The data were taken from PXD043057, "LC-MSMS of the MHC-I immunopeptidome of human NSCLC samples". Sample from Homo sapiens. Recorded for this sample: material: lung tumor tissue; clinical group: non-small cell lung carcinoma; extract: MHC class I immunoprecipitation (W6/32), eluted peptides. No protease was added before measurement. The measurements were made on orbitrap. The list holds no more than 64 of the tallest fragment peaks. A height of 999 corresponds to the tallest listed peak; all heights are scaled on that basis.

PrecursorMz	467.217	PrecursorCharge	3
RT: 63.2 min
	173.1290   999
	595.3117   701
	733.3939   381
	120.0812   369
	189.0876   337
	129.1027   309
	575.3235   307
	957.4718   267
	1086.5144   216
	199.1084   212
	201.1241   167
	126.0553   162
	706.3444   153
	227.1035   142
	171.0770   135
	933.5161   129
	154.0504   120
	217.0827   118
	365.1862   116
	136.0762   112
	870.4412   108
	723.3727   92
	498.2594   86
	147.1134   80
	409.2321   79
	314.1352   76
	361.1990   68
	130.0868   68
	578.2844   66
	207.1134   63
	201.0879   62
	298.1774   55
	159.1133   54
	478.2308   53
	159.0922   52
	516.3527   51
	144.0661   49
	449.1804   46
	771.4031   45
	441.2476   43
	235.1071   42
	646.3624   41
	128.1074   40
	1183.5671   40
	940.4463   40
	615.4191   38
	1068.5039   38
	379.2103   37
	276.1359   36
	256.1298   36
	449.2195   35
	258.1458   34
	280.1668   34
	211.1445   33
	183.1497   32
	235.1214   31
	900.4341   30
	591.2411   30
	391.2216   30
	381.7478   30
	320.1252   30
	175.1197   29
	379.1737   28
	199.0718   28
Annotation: 361.1990 -> y2; 498.2594 -> y3; 595.3117 -> y4; 723.3727 -> y5; 870.4412 -> y6; 957.4718 -> y7; 1086.5144 -> y8; 1183.5671 -> y9; 217.0827 -> b2; 314.1352 -> b3; 578.2844 -> y4-NH3; 706.3444 -> y5-NH3; 940.4463 -> y7-NH3; 1068.5039 -> y8-H2O; 199.0718 -> b2-H2O; 189.0876 -> a2; 391.2216 -> internal PHR; 120.0812 -> imm F; 159.0922 -> imm W
Interpretation: SEPESFQPHRW
Probability: 0.99
Modifications: none
Elemental formula: C63H86N18O19
Calculated monoisotopic mass: 1398.6317 Da
Matched intensity: 38%
Backbone bonds with an ion: 8 of 10
Order taken from the database: S1-E2, R10-W11